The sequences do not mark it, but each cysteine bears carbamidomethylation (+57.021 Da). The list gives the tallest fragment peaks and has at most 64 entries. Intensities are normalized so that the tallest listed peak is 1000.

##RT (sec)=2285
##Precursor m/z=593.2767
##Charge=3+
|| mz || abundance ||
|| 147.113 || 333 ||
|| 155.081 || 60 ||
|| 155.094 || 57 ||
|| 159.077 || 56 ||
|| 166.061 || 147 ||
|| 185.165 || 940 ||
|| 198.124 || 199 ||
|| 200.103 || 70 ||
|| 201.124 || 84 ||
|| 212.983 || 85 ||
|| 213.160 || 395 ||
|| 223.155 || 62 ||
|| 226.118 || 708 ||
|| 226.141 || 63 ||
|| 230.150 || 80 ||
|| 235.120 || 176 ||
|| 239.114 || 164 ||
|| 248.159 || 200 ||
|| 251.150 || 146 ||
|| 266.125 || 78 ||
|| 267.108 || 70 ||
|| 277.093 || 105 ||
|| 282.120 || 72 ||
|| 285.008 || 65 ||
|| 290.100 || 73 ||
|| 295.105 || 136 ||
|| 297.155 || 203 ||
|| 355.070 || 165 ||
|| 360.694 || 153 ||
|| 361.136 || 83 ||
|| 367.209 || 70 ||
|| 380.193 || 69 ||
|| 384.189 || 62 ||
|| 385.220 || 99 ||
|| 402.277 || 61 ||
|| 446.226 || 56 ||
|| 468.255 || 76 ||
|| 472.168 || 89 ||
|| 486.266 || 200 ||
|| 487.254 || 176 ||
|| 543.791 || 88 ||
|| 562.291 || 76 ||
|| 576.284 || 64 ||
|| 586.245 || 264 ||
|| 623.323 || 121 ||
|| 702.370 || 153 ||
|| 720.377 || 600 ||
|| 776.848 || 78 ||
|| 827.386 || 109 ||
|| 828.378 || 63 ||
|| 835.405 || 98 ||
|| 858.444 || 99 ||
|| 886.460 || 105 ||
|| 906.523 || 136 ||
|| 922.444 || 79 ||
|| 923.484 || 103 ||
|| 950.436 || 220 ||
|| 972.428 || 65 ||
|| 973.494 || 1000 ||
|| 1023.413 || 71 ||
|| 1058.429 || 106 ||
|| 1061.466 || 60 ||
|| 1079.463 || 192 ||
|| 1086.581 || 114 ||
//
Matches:
* PQASSDLEDDPHTHTK, probability 90%
Mods: none
Molecular formula: C73H112N22O30
Share of listed intensity explained: 48%
Protein match: 2-oxo-4-hydroxy-4-carboxy-5-ureidoimidazoline decarboxylase (Urad, M0RCU5)
Location: 195-210
Species: Rattus norvegicus
Measured neutral mass: 1776.808 Da
Stretches of unproven order: P1-Q2, S5-D6
Peak identities:
147.113	y1
248.159	y2
385.220	y3
486.266	y4
623.323	y5
720.377	y6
360.694	y6^2+
835.405	y7
950.436	y8
1079.463	y9
776.848	y14^2+
226.118	b2
297.155	b3
384.189	b4
586.245	b6
828.378	b8
1058.429	b10
230.150	y2-H2O
367.209	y3-H2O
468.255	y4-H2O
235.120	y4-NH3^2+
702.370	y6-H2O
1061.466	y9-H2O
198.124	a2
159.077	int(AS)
200.103	int(QA)
239.114	int(HT)
290.100	int(SSD)
361.136	int(ASSD)

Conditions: organism=Rattus norvegicus. Recorded for this sample: strain: Sprague-Dawley; material: liver; treatment: disulfiram; dose: 100 mg/kg body weight; medium: standard diet; time: 12 weeks. The peptides come from proteins digested with trypsin. Mass spectrometer Q Exactive, fragmentation HCD.